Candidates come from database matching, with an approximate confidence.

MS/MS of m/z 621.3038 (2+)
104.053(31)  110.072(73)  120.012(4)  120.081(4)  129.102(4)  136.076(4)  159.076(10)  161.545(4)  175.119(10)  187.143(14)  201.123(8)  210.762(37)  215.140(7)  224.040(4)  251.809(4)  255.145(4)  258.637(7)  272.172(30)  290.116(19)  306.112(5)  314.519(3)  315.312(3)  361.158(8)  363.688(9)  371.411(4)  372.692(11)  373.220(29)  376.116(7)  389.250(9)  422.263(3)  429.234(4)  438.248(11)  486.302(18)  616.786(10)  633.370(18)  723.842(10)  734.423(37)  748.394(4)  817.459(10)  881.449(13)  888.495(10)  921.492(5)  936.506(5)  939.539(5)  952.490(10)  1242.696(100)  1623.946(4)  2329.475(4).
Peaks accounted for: imm. M = 104.053, imm. F = 120.081, b2 = 159.076, y1 = 175.119, y2-NH3 = 255.145, y2 = 272.172, b3 = 290.116, b4 = 361.158, y3 = 373.220, y4 = 486.302, y5 = 633.370, y6 = 734.423, y7-CH4SO = 817.459, y7 = 881.449, y8-CH4SO = 888.495, y8 = 952.490
Peptide call: TGMAM(+15.99)TFITPR
Conf.: 99%
Theoretical neutral mass: 1240.5944 Da | Precursor mass error: -1.1 ppm | Matched intensity: 41% | Cleavages seen: 9 of 10 | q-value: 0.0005 | Protein: DEAD-box ATP-dependent RNA helicase CshA (cshA, P96614) | Protein positions: 338-348

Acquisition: Organism of origin: Bacillus subtilis subsp. subtilis str. 168. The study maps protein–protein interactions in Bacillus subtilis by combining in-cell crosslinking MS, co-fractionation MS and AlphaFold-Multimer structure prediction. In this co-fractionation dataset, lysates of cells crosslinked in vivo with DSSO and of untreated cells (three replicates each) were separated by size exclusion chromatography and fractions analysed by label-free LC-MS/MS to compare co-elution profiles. Recorded for this sample: strain: 168. Proteolysis: trypsin. The experiment used Q Exactive as its mass spectrometer.